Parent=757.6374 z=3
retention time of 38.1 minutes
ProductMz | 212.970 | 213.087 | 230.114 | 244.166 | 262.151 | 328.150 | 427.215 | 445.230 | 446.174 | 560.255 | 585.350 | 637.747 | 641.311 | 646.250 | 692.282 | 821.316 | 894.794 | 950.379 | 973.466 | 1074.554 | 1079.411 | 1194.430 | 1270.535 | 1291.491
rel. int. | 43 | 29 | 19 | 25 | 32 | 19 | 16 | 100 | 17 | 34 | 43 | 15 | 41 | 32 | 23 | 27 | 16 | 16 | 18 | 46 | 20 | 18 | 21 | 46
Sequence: ASVC(pam)AEAYNPDEEEDDAESR, fairly high
Calculated monoisotopic mass: 2269.8917 Da
Error: -0.6 ppm
Explained intensity: 30%
Protein's organism: Bos taurus
Peaks accounted for:
262.151	y2
646.250	y11 2+
692.282	y6
821.316	y7
950.379	y8
1079.411	y9
1194.430	y10
1291.491	y11

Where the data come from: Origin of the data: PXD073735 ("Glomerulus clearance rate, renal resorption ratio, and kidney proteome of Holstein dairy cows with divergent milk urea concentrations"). Derived from Bos taurus. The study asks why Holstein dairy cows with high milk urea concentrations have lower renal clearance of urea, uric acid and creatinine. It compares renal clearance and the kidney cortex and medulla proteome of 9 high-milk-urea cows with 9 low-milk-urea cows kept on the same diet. Experimental condition: strain: German Holstein; material: kidney cortex and medulla; medium: total mixed ration, 15% crude protein. The sample was digested using trypsin. Note that the instrument was Q Exactive HF.